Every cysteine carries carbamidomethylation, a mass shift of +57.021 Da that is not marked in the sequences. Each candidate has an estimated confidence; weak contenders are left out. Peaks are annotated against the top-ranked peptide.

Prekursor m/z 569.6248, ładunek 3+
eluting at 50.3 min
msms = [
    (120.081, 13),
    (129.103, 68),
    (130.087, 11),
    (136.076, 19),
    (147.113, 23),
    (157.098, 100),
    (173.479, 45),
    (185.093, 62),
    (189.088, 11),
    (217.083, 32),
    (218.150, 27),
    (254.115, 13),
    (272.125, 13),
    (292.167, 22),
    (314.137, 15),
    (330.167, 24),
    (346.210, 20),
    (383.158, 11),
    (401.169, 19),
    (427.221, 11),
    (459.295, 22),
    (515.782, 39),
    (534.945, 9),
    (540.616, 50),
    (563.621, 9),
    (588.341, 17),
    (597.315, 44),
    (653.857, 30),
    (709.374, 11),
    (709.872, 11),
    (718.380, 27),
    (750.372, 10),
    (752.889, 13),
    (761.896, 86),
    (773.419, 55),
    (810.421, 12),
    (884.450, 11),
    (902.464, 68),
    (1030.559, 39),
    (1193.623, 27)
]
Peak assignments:
| m/z | ion |
|---|---|
| 129.103 | y1-H2O |
| 130.087 | y1-NH3 |
| 136.076 | Y immonium |
| 147.113 | y1 |
| 157.098 | a2 |
| 185.093 | b2 |
| 189.088 | int(SE-CO) |
| 217.083 | int(SE) |
| 218.150 | y2 |
| 254.115 | b3-H2O |
| 272.125 | b3 |
| 292.167 | int(YK) |
| 314.137 | int(PSE) |
| 330.167 | int(SEI) |
| 346.210 | y3 |
| 383.158 | b4-H2O |
| 401.169 | b4 |
| 427.221 | int(PSEI) |
| 459.295 | y4 |
| 515.782 | y9(2+) |
| 540.616 | y14(3+) |
| 563.621 | precursor-H2O(3+) |
| 588.341 | y5 |
| 597.315 | y10(2+) |
| 653.857 | y11(2+) |
| 709.374 | y12-H2O(2+) |
| 709.872 | y12-NH3(2+) |
| 718.380 | y12(2+) |
| 752.889 | y13-H2O(2+) |
| 761.896 | y13(2+) |
| 773.419 | y7 |
| 810.421 | y14(2+) |
| 884.450 | y8-H2O |
| 902.464 | y8 |
| 1030.559 | y9 |
| 1193.623 | y10 |
Leading candidate: SPSEIYKEGQEIQAK (0.99)
Mods: none
Elemental formula: C74H119N19O27
Error: +0.2 ppm
Backbone bonds with an ion: 13 of 14
Residues whose order the peaks leave open: G9-Q10

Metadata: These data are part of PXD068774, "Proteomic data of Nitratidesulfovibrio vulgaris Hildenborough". The sample material stems from Nitratidesulfovibrio vulgaris str. Hildenborough. The sample: strain: Hildenborough DSM 644; material: whole cell pellet; treatment: no sulfamethoxazole; dose: 0 µM; medium: hydrogen, acetate, sulfate; time: day 31, late stationary phase; extract: tryptic digest of crude extract. The protein sample was treated with trypsin for digestion. Note that the data were acquired on Orbitrap Fusion with HCD fragmentation.